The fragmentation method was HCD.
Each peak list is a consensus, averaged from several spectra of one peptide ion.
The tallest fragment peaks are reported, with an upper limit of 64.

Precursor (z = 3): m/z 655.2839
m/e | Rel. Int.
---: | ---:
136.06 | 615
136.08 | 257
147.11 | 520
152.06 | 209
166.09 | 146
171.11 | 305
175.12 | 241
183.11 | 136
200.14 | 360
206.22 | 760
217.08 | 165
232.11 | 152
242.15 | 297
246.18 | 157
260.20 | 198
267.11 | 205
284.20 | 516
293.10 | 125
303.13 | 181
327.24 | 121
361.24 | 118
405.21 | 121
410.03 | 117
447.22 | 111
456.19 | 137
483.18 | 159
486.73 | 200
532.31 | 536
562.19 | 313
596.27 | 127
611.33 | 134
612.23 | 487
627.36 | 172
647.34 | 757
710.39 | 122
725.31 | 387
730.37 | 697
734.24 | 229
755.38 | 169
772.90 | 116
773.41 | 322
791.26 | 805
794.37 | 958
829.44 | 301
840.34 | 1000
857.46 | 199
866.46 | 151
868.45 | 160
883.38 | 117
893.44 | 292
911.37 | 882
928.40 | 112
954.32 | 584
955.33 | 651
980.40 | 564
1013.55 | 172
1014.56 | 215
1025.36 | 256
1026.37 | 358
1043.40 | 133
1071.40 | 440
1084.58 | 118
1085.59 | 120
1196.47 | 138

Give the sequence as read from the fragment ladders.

The neutral mass calculated from the precursor m/z 655.2839 and charge 3+ is 1962.830 Da.

y series, reading in from the C-terminus, initial value water plus a proton (19.018):
y1 147.11: +128.09 = K
y2 260.20: +113.09 = L/I
y3 361.24: +101.04 = T
y5 532.31: +171.07 = a mass that would fit G + N
y6 647.34: +115.03 = D
y7 794.37: +147.03 = M(+15.99)
y8 893.44: +99.07 = V
Taking the last y ion from MH+ leaves 1070.40 = an unresolved gap

The b-ion series, read from the N-terminus, with a start of 1.007 (one proton):
b? 483.18: +482.17 = an unresolved gap
b? 612.23: +129.05 = E
b? 725.31: +113.08 = L/I
b? 840.34: +115.03 = D
b? 911.37: +71.03 = A
b? 1071.40: +160.03 = a mass that would fit C + G

That gives (482.17 Da)ELDA(160.03 Da)VM(ox)D(171.07 Da)TLK; these steps do not settle the rest. Any L could be I.

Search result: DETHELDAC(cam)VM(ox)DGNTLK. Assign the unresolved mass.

The gap of 482.17 is DETH, calculated 482.176.
The gap of 160.03 is C(cam), calculated 160.031.
The gap of 171.07 is GN, calculated 171.064.
Calculated mass 1962.830 Da; observed 1962.830 Da.

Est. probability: 0.99
Marked peaks: 147.11 y1, 260.20 y2, 361.24 y3, 532.31 y5, 647.34 y6, 794.37 y7, 893.44 y8, 447.22 y8++, 483.18 b4, 612.23 b5, 725.31 b6, 840.34 b7, 911.37 b8, 456.19 b8++, 1071.40 b9, 730.37 y7-CH4SO, 829.44 y8-CH4SO, 217.08 a2, 883.38 a8, 1043.40 a9